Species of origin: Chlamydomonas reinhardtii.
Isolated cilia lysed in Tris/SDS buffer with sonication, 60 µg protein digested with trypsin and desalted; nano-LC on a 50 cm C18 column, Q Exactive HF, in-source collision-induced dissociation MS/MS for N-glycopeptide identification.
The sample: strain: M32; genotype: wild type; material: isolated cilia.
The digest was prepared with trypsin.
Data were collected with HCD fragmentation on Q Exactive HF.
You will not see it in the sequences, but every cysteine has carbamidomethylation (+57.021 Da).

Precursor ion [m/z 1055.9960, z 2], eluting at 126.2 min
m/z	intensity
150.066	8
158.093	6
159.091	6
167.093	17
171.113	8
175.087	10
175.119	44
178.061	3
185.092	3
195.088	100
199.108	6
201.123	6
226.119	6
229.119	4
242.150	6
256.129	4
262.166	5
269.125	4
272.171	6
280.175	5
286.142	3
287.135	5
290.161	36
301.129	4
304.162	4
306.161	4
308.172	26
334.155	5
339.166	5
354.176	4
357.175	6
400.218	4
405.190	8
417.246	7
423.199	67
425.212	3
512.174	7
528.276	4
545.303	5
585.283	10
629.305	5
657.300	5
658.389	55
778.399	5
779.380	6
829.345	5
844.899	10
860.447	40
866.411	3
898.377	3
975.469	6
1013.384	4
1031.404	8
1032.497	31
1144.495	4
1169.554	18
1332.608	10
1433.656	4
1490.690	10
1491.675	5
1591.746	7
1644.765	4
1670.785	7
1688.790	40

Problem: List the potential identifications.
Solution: HGIDPTGTYHGDSDLQLER
Assignment confidence: 99%

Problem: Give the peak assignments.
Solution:
- y1-NH3, 158.093
- a2, 167.093
- int GI, 171.113
- y1, 175.119
- b2, 195.088
- int PT, 199.108
- int ID-CO, 201.123
- int ID, 229.119
- int LQ, 242.150
- int PTG, 256.129
- a3, 280.175
- int GID, 286.142
- y2-NH3, 287.135
- b3-H2O, 290.161
- int YH, 301.129
- y2, 304.162
- b3, 308.172
- int DLQ, 357.175
- y3-NH3, 400.218
- b4-H2O, 405.190
- y3, 417.246
- b4, 423.199
- y4-NH3, 528.276
- y4, 545.303
- y10^2, 585.283
- int PTGTYH, 657.300
- y5, 658.389
- y15^2, 844.899
- y7, 860.447
- y8, 975.469
- y9, 1032.497
- y10, 1169.554
- y11, 1332.608
- y12, 1433.656
- y13, 1490.690
- y14, 1591.746
- y15-H2O, 1670.785
- y15, 1688.790

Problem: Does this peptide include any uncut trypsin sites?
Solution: No.

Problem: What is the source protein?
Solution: Tubulin beta-1/beta-2 chain (TUBB1, P04690), residues 28 to 46.

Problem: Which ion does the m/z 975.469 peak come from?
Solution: The annotation at m/z 975.469 is y8, which stands for the last 8 residues (DSDLQLER), charge 1+.